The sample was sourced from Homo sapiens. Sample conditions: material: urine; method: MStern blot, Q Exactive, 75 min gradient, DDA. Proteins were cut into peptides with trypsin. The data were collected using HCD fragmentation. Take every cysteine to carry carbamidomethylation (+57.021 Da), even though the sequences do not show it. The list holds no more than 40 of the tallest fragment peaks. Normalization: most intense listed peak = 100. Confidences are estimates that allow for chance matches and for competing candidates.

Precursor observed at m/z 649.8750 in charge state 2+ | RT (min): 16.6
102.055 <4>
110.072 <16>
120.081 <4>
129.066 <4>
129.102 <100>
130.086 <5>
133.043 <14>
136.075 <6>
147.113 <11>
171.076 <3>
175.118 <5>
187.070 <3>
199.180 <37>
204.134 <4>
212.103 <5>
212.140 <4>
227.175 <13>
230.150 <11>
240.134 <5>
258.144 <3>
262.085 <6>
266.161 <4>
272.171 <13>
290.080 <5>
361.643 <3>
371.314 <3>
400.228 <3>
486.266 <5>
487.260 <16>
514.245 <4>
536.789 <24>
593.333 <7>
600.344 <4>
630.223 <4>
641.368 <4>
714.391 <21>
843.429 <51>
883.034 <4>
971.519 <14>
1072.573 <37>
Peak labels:
102.06: imm. E
175.12: y1
199.18: a2
212.14: int. TK-H2O
227.18: b2
230.15: int. TK
240.13: int. KE-H2O
258.14: int. KE
272.17: y2
400.23: y3
486.27: y8++
487.26: y4
536.79: y9++
593.33: y10++
600.34: y5
641.37: precursor-NH3++
714.39: y6
843.43: y7
971.52: y8
1072.57: y9
Best hit: IITKENISQPR
How sure: near certain, 99%
Close rivals: none
Mods: none; Formula: C56H99N17O18; Monoisotopic mass: 1297.7354 Da; Precursor mass error: +0.0 ppm; Intensity explained: 57%; Bonds covered: 10 of 10; From protein: Pro-epidermal growth factor (EGF, P01133); Taxon: Homo sapiens; Stretches of unproven order: none